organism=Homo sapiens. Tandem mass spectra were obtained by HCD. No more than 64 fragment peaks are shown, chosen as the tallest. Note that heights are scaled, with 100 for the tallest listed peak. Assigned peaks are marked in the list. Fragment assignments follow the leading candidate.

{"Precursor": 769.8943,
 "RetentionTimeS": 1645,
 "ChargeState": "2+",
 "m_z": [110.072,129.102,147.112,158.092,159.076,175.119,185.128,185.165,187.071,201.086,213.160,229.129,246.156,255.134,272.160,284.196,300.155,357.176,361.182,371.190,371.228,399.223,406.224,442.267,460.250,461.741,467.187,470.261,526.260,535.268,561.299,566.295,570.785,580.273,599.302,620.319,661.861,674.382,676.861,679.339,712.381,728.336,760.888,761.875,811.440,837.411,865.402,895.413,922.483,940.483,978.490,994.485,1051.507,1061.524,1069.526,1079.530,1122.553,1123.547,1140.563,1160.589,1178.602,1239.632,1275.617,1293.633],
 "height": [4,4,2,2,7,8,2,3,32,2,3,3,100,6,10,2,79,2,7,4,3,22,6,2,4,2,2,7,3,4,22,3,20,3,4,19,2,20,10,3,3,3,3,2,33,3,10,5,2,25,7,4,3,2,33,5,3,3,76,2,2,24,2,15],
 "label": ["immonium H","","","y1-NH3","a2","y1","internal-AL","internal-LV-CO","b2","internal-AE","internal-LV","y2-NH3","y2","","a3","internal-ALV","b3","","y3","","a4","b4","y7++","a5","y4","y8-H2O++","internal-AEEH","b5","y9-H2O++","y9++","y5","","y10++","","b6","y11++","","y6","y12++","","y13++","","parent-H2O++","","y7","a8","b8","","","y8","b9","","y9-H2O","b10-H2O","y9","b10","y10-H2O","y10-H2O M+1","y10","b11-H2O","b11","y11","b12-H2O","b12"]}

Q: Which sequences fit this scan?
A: DALVAEEHLTVDAR (99%)

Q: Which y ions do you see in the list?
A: y1, y2, y3, y4, y5, y6, y7, y8, y9, y10, y11, y12 and y13.

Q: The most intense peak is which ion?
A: m/z 246.156 is identified as y2, representing the last 2 residues (AR), charge 1+.

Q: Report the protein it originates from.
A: ADP-sugar pyrophosphatase (NUDT5, Q9UKK9), residues 183 to 196.